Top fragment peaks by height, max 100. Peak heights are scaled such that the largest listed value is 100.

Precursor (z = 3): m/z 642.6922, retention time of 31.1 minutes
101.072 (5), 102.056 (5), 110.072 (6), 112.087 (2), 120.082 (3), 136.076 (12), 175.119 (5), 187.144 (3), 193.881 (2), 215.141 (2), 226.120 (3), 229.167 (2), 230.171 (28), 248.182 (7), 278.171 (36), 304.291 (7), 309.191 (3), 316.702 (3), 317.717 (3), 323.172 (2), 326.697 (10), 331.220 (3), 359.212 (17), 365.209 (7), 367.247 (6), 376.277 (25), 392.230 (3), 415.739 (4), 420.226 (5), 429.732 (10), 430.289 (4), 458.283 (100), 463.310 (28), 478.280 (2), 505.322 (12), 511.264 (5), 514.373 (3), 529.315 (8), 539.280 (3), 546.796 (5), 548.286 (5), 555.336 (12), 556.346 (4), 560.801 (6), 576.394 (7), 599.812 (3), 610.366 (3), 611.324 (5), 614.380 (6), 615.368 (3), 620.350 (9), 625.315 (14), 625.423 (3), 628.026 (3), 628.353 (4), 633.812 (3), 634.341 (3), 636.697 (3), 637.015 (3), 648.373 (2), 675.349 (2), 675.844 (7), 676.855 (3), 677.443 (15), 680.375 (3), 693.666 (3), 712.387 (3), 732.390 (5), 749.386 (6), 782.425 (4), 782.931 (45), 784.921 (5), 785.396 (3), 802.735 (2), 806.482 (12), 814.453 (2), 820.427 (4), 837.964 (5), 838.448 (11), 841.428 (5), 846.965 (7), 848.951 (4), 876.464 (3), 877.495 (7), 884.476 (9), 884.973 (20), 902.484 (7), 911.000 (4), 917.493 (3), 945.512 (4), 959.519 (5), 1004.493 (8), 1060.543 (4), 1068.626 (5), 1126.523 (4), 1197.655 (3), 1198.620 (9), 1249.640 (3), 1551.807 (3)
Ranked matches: {"(tmt)-EVRDEYVETLSK(tmt)": 0.99}
PTMs: a TMT 6/10/11-plex tag on the N-terminus and a TMT 6/10/11-plex tag on K12 | Chemical formula: C79[13C]8H142N18[15N]2O28 | Calculated monoisotopic mass: 1925.0512 Da | Backbone bonds with an ion: 11 of 11 | Organism: Rattus norvegicus | Measured neutral mass: 1925.055 Da | Residues the ladder does not order: none
Peak annotations:
y1: 376.277
y2: 463.310
y3: 576.394
y4: 677.443
y5: 806.482
y7: 1068.626
y8: 1197.655
b1: 359.212
b2: 458.283
b3: 614.380
b4++: 365.209
b5++: 429.732
b6++: 511.264
b7++: 560.801
b8: 1249.640
b8++: 625.315
b9++: 675.844
b10++: 732.390
b4-NH3: 712.387
b5-NH3: 841.428
b6-NH3: 1004.493
a1: 331.220
a2: 430.289
precursor-H2O+++: 636.697
precursor-NH3+++: 637.015
int. TL-CO: 187.144
int. TL: 215.141
E immonium: 102.056
R-NH3 immonium: 112.087
Y immonium: 136.076
intact tag: 230.171

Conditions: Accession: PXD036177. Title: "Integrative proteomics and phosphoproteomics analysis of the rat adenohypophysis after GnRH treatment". The biological material was derived from Rattus norvegicus. Recorded for this sample: material: adenohypophysis; multiplexed conditions: negative control and GnRH (gonadorelin) treated. Digestion was done with trypsin. The fragmentation method was HCD, and the measurements were made on Q Exactive HF.